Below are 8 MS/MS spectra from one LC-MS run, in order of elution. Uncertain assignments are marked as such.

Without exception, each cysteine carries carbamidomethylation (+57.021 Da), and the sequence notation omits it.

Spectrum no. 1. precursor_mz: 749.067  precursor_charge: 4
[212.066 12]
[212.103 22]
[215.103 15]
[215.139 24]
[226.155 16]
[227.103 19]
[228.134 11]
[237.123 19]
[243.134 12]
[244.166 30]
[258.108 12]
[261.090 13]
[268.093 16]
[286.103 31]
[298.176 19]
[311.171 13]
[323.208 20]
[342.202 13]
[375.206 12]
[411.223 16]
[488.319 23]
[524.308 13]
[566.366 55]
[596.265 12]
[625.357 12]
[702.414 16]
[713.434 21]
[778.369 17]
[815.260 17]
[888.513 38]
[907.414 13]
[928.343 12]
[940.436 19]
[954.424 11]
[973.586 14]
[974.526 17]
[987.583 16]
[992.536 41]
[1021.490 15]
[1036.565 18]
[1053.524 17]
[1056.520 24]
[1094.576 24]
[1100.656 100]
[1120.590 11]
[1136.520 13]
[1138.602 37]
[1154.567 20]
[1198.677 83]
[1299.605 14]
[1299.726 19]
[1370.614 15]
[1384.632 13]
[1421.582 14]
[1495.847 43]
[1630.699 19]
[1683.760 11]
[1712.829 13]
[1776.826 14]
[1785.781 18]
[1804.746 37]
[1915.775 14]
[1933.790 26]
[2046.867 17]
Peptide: NNNDNMELLECM[+15.9949]EAYDKDCSRPMK
Match confidence: moderate
Not ruled out: NNNDNM[+15.9949]ELLECMEAYDKDCSRPMK (very weak)
Protein: AP2 domain transcription factor AP2-I (PF3D7_1007700, Q8IJW6)
Taxon: Plasmodium falciparum
Neutral mass: 2992.239 Da
Peaks accounted for under the best match:
  375.206 y3 +PMK
  778.369 y6 +CSR
  1021.490 y8 +KD
  1136.520 y9 +D
  1370.614 y11 +AY
  212.066 b2-NH3
  815.260 b7-NH3
  928.343 b8-NH3

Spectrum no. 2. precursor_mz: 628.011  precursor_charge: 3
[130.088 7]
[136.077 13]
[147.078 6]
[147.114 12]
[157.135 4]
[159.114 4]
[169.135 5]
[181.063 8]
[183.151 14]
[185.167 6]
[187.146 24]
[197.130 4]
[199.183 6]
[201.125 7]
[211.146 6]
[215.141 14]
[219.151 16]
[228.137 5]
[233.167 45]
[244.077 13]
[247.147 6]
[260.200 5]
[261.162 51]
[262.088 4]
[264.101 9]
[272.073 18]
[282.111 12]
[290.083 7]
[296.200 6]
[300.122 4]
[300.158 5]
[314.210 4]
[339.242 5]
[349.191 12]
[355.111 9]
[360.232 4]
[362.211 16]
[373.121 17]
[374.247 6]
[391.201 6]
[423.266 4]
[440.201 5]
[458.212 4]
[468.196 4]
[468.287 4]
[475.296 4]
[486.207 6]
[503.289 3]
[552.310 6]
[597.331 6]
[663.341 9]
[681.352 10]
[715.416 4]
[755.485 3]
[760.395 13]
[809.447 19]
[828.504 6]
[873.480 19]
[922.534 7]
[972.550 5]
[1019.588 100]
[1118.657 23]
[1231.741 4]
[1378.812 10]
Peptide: ECTIFIVPIKEEYLK
Match confidence: strong
Not ruled out: -
Modified residues: only the fixed ones
Bond coverage: 12 of 14
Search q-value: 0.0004
Protein: RNA-binding protein, putative (PF3D7_0723900, Q8IBL4)
Taxon: Plasmodium falciparum
Neutral mass: 1881.011 Da
Order not shown by the fragments: E1-C2, T3-I4
Peaks accounted for:
  147.114 y1 +K
  260.200 y2 +L
  423.266 y3 +Y
  552.310 y4 +E
  681.352 y5 +E
  809.447 y6 +K
  922.534 y7 +I
  1019.588 y8 +P
  1118.657 y9 +V
  1231.741 y10 +I
  1378.812 y11 +F
  290.083 b2 +EC
  130.088 y1-NH3
  663.341 y5-H2O
  272.073 b2-H2O
  373.121 b3-H2O
  486.207 b4-H2O
  262.088 a2
  339.242 internal PIK
  360.232 internal FIV
  362.211 internal TIF
  374.247 internal IFI
  468.287 internal PIKE
  475.296 internal TIFI
  597.331 internal PIKEE
  760.395 internal PIKEEY
  136.077 immonium Y

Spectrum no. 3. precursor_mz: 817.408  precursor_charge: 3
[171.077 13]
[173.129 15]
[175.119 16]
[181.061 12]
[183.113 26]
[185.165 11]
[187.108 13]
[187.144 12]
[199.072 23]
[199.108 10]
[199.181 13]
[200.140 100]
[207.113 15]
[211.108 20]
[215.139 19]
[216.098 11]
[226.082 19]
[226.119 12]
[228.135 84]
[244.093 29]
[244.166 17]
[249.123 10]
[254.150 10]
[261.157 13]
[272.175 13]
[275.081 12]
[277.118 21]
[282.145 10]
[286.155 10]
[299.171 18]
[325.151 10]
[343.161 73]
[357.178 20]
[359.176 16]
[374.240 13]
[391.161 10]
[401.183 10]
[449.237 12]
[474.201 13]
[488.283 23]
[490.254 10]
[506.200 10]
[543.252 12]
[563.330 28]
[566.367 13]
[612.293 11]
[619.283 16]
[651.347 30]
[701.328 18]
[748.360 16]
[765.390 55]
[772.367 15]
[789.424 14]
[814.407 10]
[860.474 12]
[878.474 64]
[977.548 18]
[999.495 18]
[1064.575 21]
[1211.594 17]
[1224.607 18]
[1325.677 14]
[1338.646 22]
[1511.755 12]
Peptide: NIDINMLNALNCSVINYNNIK
Match confidence: very strong
Not ruled out: -
Modified residues: only the fixed ones
Bond coverage: 14 of 20
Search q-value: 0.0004
Protein: Mediator of RNA polymerase II transcription subunit 14 (PF3D7_0709300, Q8IBZ6)
Taxon: Plasmodium falciparum
Neutral mass: 2449.202 Da
Order not shown by the fragments: N1-I2, I4-M6, N8-A9, N19-K21
Peaks accounted for:
  374.240 y3 +NIK
  488.283 y4 +N
  651.347 y5 +Y
  765.390 y6 +N
  878.474 y7 +I
  977.548 y8 +V
  1064.575 y9 +S
  1224.607 y10 +C
  1338.646 y11 +N
  228.135 b2 +NI
  343.161 b3 +D
  701.328 b6 +INM
  814.407 b7 +L
  999.495 b9 +NA
  748.360 y6-NH3
  211.108 b2-NH3
  325.151 b3-H2O
  200.140 a2
  187.108 internal SV
  275.081 internal NC
  299.171 internal LNA
  359.176 internal INM
  474.201 internal DINM
  506.200 internal NYNN

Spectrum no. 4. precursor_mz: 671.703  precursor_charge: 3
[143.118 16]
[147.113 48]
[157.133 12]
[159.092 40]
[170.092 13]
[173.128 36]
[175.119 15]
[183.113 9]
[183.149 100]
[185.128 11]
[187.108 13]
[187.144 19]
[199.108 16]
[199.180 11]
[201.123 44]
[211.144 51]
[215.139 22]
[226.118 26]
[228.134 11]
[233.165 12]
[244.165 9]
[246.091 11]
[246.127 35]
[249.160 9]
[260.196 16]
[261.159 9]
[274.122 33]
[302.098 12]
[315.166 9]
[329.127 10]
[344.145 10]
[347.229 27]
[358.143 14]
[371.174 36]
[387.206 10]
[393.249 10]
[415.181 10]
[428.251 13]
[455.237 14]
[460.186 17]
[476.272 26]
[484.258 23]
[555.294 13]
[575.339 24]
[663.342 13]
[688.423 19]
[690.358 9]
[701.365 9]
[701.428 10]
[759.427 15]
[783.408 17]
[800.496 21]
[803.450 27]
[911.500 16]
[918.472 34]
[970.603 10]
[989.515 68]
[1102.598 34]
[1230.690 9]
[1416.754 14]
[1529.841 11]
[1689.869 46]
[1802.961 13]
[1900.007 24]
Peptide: LPICLADKLADDLVESIK
Match confidence: very strong
Not ruled out: -
Modified residues: only the fixed ones
Bond coverage: 16 of 17
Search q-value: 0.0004
Protein: T-complex protein 1 subunit zeta (PF3D7_0608700, C6KST5)
Taxon: Plasmodium falciparum
Neutral mass: 2012.087 Da
Order not shown by the fragments: A6-D7
Peaks accounted for:
  147.113 y1 +K
  260.196 y2 +I
  347.229 y3 +S
  476.272 y4 +E
  575.339 y5 +V
  688.423 y6 +L
  803.450 y7 +D
  918.472 y8 +D
  989.515 y9 +A
  1102.598 y10 +L
  1230.690 y11 +K
  1416.754 y13 +AD
  1529.841 y14 +L
  1689.869 y15 +C
  1802.961 y16 +I
  1900.007 y17 +P
  211.144 b2 +LP
  484.258 b4 +IC
  783.408 b7 +LAD
  911.500 b8 +K
  663.342 b12^2
  183.149 a2
  157.133 internal LA-CO
  173.128 internal SI-CO
  183.113 internal SI-H2O
  185.128 internal LA
  201.123 internal SI
  246.127 internal IC-CO
  274.122 internal IC
  302.098 internal ADD
  315.166 internal ADK
  344.145 internal DDL
  371.174 internal PIC
  387.206 internal ICL
  415.181 internal LADD
  428.251 internal LADK
  460.186 internal CLAD
  555.294 internal PICLA

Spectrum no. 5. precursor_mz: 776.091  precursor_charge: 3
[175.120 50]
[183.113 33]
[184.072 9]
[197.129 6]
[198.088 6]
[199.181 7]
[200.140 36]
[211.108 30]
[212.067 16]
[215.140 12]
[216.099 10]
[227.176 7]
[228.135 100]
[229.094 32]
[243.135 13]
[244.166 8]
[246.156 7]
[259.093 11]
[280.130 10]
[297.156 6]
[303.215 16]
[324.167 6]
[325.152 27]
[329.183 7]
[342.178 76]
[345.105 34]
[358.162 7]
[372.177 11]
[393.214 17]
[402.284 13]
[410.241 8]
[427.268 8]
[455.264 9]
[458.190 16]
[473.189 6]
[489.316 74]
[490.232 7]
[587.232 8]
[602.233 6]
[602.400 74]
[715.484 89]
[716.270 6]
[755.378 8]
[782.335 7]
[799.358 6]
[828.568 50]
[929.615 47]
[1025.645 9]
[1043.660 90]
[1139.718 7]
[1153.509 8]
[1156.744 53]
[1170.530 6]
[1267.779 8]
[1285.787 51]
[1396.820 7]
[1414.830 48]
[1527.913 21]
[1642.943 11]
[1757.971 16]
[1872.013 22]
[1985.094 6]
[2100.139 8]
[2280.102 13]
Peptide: INNLNDDLEELNTLLLSVKR
Match confidence: very strong
Not ruled out: -
Modified residues: none
Bond coverage: 18 of 19
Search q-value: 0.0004
Protein: Calcyclin-binding protein (PF3D7_1238100, Q8I542)
Taxon: Plasmodium falciparum
Neutral mass: 2325.251 Da
Order not shown by the fragments: I1-N2
Peaks accounted for:
  175.120 y1 +R
  303.215 y2 +K
  402.284 y3 +V
  489.316 y4 +S
  602.400 y5 +L
  715.484 y6 +L
  828.568 y7 +L
  929.615 y8 +T
  1043.660 y9 +N
  1156.744 y10 +L
  1285.787 y11 +E
  1414.830 y12 +E
  1527.913 y13 +L
  1642.943 y14 +D
  1757.971 y15 +D
  1872.013 y16 +N
  1985.094 y17 +L
  228.135 b2 +IN
  342.178 b3 +N
  455.264 b4 +L
  799.358 b7 +NDD
  1170.530 b10 +LEE
  1025.645 y9-H2O
  1139.718 y10-NH3
  1267.779 y11-H2O
  1396.820 y12-H2O
  211.108 b2-NH3
  324.167 b3-H2O
  325.152 b3-NH3
  782.335 b7-NH3
  1153.509 b10-NH3
  200.140 a2
  427.268 a4
  197.129 internal TL-H2O
  198.088 internal NT-H2O
  199.181 internal LL-CO
  215.140 internal TL
  216.099 internal NT
  227.176 internal LL
  229.094 internal NN
  243.135 internal LE
  259.093 internal EE
  329.183 internal LNT
  345.105 internal NDD
  358.162 internal DLE
  372.177 internal LEE
  458.190 internal LNDD
  473.189 internal DDLE

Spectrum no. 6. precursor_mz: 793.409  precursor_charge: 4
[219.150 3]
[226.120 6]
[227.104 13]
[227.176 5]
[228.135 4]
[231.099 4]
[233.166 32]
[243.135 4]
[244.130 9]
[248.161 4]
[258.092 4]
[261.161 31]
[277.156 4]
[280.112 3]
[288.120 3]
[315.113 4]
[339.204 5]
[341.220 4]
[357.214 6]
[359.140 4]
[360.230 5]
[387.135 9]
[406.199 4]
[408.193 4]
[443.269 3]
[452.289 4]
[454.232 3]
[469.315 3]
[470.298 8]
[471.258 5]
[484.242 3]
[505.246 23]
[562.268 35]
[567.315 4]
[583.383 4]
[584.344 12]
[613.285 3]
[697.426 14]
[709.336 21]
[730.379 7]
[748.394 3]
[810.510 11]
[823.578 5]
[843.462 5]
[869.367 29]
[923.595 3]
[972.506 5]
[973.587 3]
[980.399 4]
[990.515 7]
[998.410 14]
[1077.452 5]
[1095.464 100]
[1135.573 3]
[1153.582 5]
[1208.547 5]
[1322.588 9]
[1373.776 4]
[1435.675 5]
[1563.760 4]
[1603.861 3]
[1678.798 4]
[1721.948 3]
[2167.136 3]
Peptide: LFVTEGTLEYLLLDKINIPECFGPCTK
Match confidence: very strong
Not ruled out: -
Modified residues: only the fixed ones
Bond coverage: 18 of 26
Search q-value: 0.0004
Protein: High molecular weight rhoptry protein 2 (RhopH2, C0H571)
Taxon: Plasmodium falciparum
Neutral mass: 3169.607 Da
Order not shown by the fragments: L1-F2, T4-T7, L8-E9, T26-K27
Peaks accounted for:
  248.161 y2 +TK
  408.193 y3 +C
  505.246 y4 +P
  562.268 y5 +G
  709.336 y6 +F
  869.367 y7 +C
  998.410 y8 +E
  1095.464 y9 +P
  1208.547 y10 +I
  1322.588 y11 +N
  1435.675 y12 +I
  1563.760 y13 +K
  1678.798 y14 +D
  261.161 b2 +LF
  360.230 b3 +V
  748.394 b7
  990.515 b9 +LE
  1153.582 b10 +Y
  980.399 y8-H2O
  1077.452 y9-H2O
  443.269 b4-H2O
  730.379 b7-H2O
  843.462 b8-H2O
  972.506 b9-H2O
  1135.573 b10-H2O
  233.166 a2
  227.104 internal PE
  227.176 internal LL
  228.135 internal IN
  231.099 internal TE
  243.135 internal LE
  244.130 internal DK
  258.092 internal PC
  277.156 internal YL
  288.120 internal TEG
  315.113 internal GPC
  341.220 internal INI
  357.214 internal LDK
  359.140 internal PCT
  387.135 internal PEC
  406.199 internal LEY
  454.232 internal NIPE
  469.315 internal KINI
  470.298 internal LLDK
  471.258 internal DKIN

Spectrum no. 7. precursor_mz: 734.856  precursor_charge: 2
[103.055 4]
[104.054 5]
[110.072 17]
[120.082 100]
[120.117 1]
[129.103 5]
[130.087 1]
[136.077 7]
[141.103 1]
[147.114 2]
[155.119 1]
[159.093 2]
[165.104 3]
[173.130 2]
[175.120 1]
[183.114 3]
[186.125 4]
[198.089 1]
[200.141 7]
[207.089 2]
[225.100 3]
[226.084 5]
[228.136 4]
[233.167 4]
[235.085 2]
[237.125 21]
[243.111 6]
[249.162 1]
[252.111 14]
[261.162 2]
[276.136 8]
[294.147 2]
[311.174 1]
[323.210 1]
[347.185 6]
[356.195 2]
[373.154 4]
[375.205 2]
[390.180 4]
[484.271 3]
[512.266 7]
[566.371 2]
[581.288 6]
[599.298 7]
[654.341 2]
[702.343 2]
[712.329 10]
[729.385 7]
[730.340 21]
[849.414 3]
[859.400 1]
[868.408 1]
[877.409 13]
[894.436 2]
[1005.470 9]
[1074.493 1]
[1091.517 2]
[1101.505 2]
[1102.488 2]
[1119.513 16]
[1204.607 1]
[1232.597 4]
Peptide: HNLFSMFQNIFA
Match confidence: very strong
Not ruled out: -
Modified residues: none
Bond coverage: 8 of 11
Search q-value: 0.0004
Protein: Uncharacterized protein (PF3D7_1438600, Q8IL82)
Taxon: Plasmodium falciparum
Neutral mass: 1467.697 Da
Order not shown by the fragments: H1-N2, L3-F4, F11-A12
Peaks accounted for:
  237.125 y2 +FA
  252.111 b2 +HN
  512.266 b4 +LF
  599.298 b5 +S
  730.340 b6 +M
  877.409 b7 +F
  1005.470 b8 +Q
  1119.513 b9 +N
  1232.597 b10 +I
  235.085 b2-NH3
  347.185 b3-H2O
  581.288 b5-H2O
  712.329 b6-H2O
  859.400 b7-H2O
  1101.505 b9-H2O
  1102.488 b9-NH3
  484.271 a4
  702.343 a6
  849.414 a7
  1091.517 a9
  1204.607 a10
  200.141 internal NL-CO
  228.136 internal NL
  233.167 internal LF-CO
  243.111 internal QN
  261.162 internal LF
  276.136 internal FQ
  356.195 internal QNI
  375.205 internal NLF
  390.180 internal FQN
  104.054 immonium M
  110.072 immonium H
  120.082 immonium F

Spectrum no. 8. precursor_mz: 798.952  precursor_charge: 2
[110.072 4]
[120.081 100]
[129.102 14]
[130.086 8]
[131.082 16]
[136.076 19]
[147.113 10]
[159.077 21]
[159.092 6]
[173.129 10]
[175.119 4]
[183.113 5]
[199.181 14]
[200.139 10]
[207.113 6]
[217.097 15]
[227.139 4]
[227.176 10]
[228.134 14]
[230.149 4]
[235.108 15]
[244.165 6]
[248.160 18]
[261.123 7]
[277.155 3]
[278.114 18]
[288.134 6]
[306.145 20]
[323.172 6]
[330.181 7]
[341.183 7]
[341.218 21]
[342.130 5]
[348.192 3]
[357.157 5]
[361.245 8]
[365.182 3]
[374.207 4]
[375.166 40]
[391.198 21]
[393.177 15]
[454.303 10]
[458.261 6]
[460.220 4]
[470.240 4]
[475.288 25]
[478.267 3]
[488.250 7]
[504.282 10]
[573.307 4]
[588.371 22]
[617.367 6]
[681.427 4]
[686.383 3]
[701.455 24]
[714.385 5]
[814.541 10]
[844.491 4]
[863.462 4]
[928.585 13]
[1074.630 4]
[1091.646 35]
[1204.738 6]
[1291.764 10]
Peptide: SAFSIYNILLNITK
Match confidence: very strong
Not ruled out: -
Modified residues: none
Bond coverage: 12 of 13
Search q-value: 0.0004
Protein: N-alpha-acetyltransferase 40 (PF3D7_1323300, Q8IE83)
Taxon: Plasmodium falciparum
Neutral mass: 1595.889 Da
Order not shown by the fragments: S1-A2
Peaks accounted for:
  147.113 y1 +K
  248.160 y2 +T
  361.245 y3 +I
  475.288 y4 +N
  588.371 y5 +L
  701.455 y6 +L
  814.541 y7 +I
  928.585 y8 +N
  1091.646 y9 +Y
  1204.738 y10 +I
  1291.764 y11 +S
  159.077 b2 +SA
  306.145 b3 +F
  393.177 b4 +S
  129.102 y1-H2O
  130.086 y1-NH3
  230.149 y2-H2O
  458.261 y4-NH3
  1074.630 y9-NH3
  288.134 b3-H2O
  375.166 b4-H2O
  488.250 b5-H2O
  131.082 a2
  365.182 a4
  199.181 internal IL-CO
  200.139 internal NI-CO
  207.113 internal FS-CO
  217.097 internal FS-H2O
  227.176 internal IL
  228.134 internal NI
  235.108 internal FS
  277.155 internal IY
  278.114 internal YN
  330.181 internal FSI-H2O
  341.218 internal NIL
  348.192 internal FSI
  391.198 internal IYN
  454.303 internal NILL
  504.282 internal IYNI
  120.081 immonium F
  136.076 immonium Y

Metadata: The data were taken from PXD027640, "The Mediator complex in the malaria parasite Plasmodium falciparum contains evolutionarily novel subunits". The sample is from Plasmodium falciparum 3D7. The study asks whether Plasmodium falciparum has a Mediator complex. It identifies interaction partners of the conserved Mediator subunit PfMed31 by co-immunoprecipitation of HA-tagged PfMed31 from parasites, followed by mass spectrometry. Only one pull-down run is deposited. Recorded for this sample: strain: 3D7; genotype: PfMed31 HA-tagged; treatment: bait: PfMed31-HA. For digestion, trypsin was used. The peptides were measured on Q Exactive.